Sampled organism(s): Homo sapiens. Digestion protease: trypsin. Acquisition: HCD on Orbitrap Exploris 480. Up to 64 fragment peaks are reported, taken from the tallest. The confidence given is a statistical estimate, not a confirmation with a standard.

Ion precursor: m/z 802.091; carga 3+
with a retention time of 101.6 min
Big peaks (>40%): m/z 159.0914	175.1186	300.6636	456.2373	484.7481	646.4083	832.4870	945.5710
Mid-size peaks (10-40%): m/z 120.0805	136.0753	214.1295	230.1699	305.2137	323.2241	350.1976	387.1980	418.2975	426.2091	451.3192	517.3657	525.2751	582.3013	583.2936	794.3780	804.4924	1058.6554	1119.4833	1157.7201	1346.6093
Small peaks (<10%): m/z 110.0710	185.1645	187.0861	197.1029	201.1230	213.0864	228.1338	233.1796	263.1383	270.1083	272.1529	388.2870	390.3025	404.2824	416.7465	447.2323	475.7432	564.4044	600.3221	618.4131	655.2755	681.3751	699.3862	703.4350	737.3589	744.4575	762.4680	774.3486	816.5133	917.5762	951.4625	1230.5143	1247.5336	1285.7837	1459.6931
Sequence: [+304.2071]-LVEWIIVQC[+47.9847]GPDVGRPDR
Confidence: 90%
Modified residues: a TMTpro tag on the N-terminus and trioxidation on C9 | Formula: C99[13C]7H171N27[15N]2O32S | Monoisotopic mass: 2403.2541 Da | Matched intensity: 81% | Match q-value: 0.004
Identified fragments: 159.0914 (W immonium) | 175.1186 (y1) | 213.0864 (int PD) | 214.1295 (int GR) | 228.1338 (int VQ) | 270.1083 (int GPD) | 272.1529 (y4++) | 300.6636 (y5++) | 305.2137 (intact tag) | 350.1976 (y6++) | 387.1980 (y3) | 390.3025 (a1) | 418.2975 (b1) | 426.2091 (int GRPD) | 447.2323 (y8-H2O++) | 456.2373 (y8++) | 475.7432 (y9-H2O++) | 484.7481 (y9++) | 517.3657 (b2) | 525.2751 (int PDVGR) | 583.2936 (y5-NH3) | 600.3221 (y5) | 618.4131 (a3) | 646.4083 (b3) | 681.3751 (y6-H2O) | 699.3862 (y6) | 804.4924 (a4) | 832.4870 (b4) | 917.5762 (a5) | 945.5710 (b5) | 951.4625 (y9-NH3) | 1058.6554 (b6) | 1119.4833 (y10) | 1157.7201 (b7) | 1230.5143 (y11-NH3) | 1247.5336 (y11) | 1285.7837 (b8) | 1346.6093 (y12) | 1459.6931 (y13)